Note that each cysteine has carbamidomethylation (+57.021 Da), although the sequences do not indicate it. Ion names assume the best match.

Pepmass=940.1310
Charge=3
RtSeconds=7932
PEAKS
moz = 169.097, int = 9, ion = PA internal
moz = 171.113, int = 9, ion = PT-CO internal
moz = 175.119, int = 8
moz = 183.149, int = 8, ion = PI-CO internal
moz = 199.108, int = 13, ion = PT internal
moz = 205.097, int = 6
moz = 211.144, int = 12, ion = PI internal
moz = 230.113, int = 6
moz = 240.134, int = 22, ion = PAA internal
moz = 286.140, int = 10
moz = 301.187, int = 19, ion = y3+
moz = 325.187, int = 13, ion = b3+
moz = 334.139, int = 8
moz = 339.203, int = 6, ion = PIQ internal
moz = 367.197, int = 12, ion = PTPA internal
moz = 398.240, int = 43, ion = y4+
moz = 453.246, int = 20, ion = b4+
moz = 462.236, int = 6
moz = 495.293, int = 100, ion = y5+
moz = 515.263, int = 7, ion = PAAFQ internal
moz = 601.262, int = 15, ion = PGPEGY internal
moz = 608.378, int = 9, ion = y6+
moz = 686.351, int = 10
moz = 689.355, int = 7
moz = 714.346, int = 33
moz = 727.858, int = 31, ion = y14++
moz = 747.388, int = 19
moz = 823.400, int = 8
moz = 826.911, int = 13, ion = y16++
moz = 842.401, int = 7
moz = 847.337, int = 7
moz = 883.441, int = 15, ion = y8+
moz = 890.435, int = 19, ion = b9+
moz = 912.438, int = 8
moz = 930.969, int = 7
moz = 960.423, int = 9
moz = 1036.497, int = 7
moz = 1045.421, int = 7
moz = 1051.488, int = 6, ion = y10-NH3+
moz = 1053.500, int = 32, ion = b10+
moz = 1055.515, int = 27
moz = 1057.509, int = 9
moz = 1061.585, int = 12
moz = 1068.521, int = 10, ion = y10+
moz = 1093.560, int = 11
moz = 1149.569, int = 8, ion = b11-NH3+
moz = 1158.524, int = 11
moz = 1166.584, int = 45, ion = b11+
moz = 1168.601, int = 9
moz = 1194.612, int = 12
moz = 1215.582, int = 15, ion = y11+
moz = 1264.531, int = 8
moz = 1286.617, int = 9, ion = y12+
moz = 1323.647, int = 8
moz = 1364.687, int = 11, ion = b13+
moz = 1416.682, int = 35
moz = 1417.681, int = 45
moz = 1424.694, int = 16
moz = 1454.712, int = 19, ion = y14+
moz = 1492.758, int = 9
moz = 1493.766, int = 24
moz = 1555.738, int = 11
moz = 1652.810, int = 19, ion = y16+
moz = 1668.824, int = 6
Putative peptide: NPIQPGPEGYIPTPAAFQGCDLPPPGK (0.99)
Elemental formula: C128H192N32O38S
Calculated mass: 2817.3796 Da
Precursor error: -3.0 ppm
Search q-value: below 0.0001
Protein match: 2-oxoglutarate:ferredoxin oxidoreductase (aq_1166, O67228)
Location: 10-36
Species: Aquifex aeolicus
Measured neutral mass: 2817.371 Da
Residues the ladder does not order: N1-I3, P5-G9, P12-T13, P14-A15, Q18-G19, C20-D21, P25-K27

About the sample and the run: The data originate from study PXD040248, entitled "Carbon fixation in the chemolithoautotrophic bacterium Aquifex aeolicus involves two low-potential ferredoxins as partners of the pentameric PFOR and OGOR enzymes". The sample derives from Aquifex aeolicus. Conditions of this sample: strain: VF5; material: cells; medium: SME mineral medium with thiosulfate under H2/CO2; time: late exponential phase; extract: total protein extract (5% SDS), S-Trap digestion. Protease for the digest: trypsin. Fragment spectra were generated by HCD and measured on Q Exactive.